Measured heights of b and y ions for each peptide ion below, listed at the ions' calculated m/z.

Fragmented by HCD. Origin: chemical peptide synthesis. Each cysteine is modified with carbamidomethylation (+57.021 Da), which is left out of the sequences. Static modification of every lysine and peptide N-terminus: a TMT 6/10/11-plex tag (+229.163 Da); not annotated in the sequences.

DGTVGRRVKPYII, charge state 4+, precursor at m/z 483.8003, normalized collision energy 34
132.102 : 32 (y1)
245.186 : 11 (y2)
324.524 : 13 (b7³⁺)
345.197 : 28 (b1)
402.219 : 8 (b2)
408.232 : 6 (b6²⁺)
444.289 : 100 (y9³⁺)
476.633 : 19 (b9³⁺)
477.312 : 11 (y10³⁺)
486.283 : 2 (b7²⁺)
503.266 : 19 (b3)
505.302 : 6 (y4)
508.984 : 4 (b10³⁺)
530.001 : 58 (y12³⁺)
535.817 : 4 (b8²⁺)
559.368 : 4 (y7²⁺)
563.338 : 19 (b11³⁺)
601.033 : 8 (b12³⁺)

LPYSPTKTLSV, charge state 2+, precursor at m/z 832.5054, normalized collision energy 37
205.118 : 1 (y2)
343.254 : 100 (b1)
440.307 : 4 (b2)
603.370 : 5 (b3)
623.384 : 5 (b7²⁺)
661.382 : 2 (y10²⁺)
673.908 : 7 (b8²⁺)
690.402 : 7 (b4)
730.450 : 5 (b9²⁺)
773.966 : 3 (b10²⁺)
776.508 : 4 (y5)
877.556 : 1 (y6)
974.608 : 14 (y7)
1061.640 : 8 (y8)
1224.704 : 2 (y9)
1321.756 : 25 (y10)

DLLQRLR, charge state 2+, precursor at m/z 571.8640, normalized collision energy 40
175.119 : 74 (y1)
288.203 : 28 (y2)
345.197 : 68 (b1)
399.769 : 40 (y6²⁺)
428.266 : 28 (b5²⁺)
444.304 : 5 (y3)
458.281 : 45 (b2)
484.808 : 9 (b6²⁺)
571.365 : 98 (b3)
572.363 : 100 (y4)
685.447 : 5 (y5)
699.424 : 29 (b4)
798.531 : 24 (y6)
855.525 : 8 (b5)

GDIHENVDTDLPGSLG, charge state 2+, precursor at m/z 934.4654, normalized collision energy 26
402.219 : 5 (b2)
430.230 : 100 (y5)
515.303 : 2 (b3)
543.314 : 10 (y6)
555.275 : 7 (b8²⁺)
605.799 : 2 (b9²⁺)
652.362 : 7 (b4)
663.312 : 86 (b10²⁺)
719.854 : 62 (b11²⁺)
768.381 : 10 (b12²⁺)
781.404 : 7 (b5)
796.891 : 14 (b13²⁺)
840.407 : 17 (b14²⁺)
895.447 : 5 (b6)
896.949 : 10 (b15²⁺)
994.516 : 7 (b7)
1109.542 : 7 (b8)
1325.617 : 26 (b10)
1438.701 : 50 (b11)